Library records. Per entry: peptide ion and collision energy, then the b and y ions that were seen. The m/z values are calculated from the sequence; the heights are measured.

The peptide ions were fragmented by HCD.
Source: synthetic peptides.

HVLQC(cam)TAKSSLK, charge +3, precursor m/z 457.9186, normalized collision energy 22
147.113: 23 (y1),
237.135: 35 (b2),
239.642: 3 (b4 2+),
260.197: 1 (y2),
281.682: 3 (y5 2+),
317.200: 3 (y6 2+),
319.658: 3 (b5 2+),
347.229: 1 (y3),
350.219: 5 (b3),
367.724: 3 (y7 2+),
434.261: 4 (y4),
447.739: 5 (y8 2+),
478.277: 13 (b4),
511.769: 7 (y9 2+),
513.263: 3 (b9 2+),
556.779: 15 (b10 2+),
562.356: 8 (y5),
568.311: 100 (y10 2+),
613.322: 17 (b11 2+),
617.845: 47 (y11 2+),
633.393: 12 (y6),
638.308: 4 (b5),
734.441: 5 (y7),
739.356: 3 (b6),
810.393: 8 (b7),
894.471: 5 (y8)

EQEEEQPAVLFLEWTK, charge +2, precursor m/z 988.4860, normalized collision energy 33
147.113: 7 (y1),
248.160: 19 (y2),
258.108: 54 (b2),
387.151: 23 (b3),
434.240: 37 (y3),
516.194: 13 (b4),
563.282: 24 (y4),
602.342: 4 (y10 2+),
645.236: 5 (b5),
676.366: 26 (y5),
773.295: 4 (b6),
823.435: 37 (y6),
936.519: 35 (y7),
1035.587: 13 (y8),
1106.625: 5 (y9),
1203.677: 100 (y10),
1331.736: 10 (y11),
1460.778: 7 (y12)

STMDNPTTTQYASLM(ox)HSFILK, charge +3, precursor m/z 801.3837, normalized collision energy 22
189.087: 10 (b2),
435.154: 9 (b4),
549.197: 12 (b5),
727.379: 4 (y12 2+),
777.903: 7 (y13 2+),
828.427: 6 (y14 2+),
878.951: 7 (y15 2+),
927.477: 100 (y16 2+),
984.498: 25 (y17 2+),
1015.435: 4 (b18 2+),
1042.012: 33 (y18 2+),
1107.532: 29 (y19 2+),
1325.692: 1 (y11)

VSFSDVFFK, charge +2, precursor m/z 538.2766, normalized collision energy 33
147.113: 17 (y1),
187.108: 39 (b2),
294.181: 37 (y2),
334.176: 2 (b3),
421.208: 12 (b4),
441.250: 47 (y3),
445.226: 4 (y7 2+),
536.235: 9 (b5),
540.318: 23 (y4),
655.345: 24 (y5),
742.377: 78 (y6),
889.445: 82 (y7),
976.477: 100 (y8)

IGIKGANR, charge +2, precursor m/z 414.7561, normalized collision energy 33
171.113: 11 (b2),
175.119: 25 (y1),
273.161: 28 (y5 2+),
284.197: 1 (b3),
289.162: 1 (y2),
329.703: 8 (y6 2+),
358.214: 38 (y7 2+),
360.199: 5 (y3),
417.220: 100 (y4),
545.315: 73 (y5),
658.399: 11 (y6),
715.421: 38 (y7)

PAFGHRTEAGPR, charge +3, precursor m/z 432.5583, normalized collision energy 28
169.097: 17 (b2),
175.119: 1 (y1),
316.166: 2 (b3),
393.714: 2 (y7 2+),
400.230: 5 (y4),
462.244: 5 (y8 2+),
490.755: 25 (y9 2+),
512.752: 1 (b10 2+),
564.289: 100 (y10 2+),
599.807: 95 (y11 2+),
630.321: 2 (y6)

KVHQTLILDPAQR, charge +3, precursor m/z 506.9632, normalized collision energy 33
175.119: 23 (y1),
228.171: 1 (b2),
236.137: 17 (y4 2+),
297.672: 6 (b5 2+),
303.178: 4 (y2),
354.214: 18 (b6 2+),
365.230: 3 (b3),
374.215: 8 (y3),
410.756: 6 (b7 2+),
471.267: 100 (y4),
493.288: 2 (b4),
586.294: 14 (y5),
594.336: 6 (b5),
695.894: 6 (y12 2+),
699.378: 15 (y6),
707.420: 15 (b6),
812.462: 5 (y7),
820.504: 5 (b7)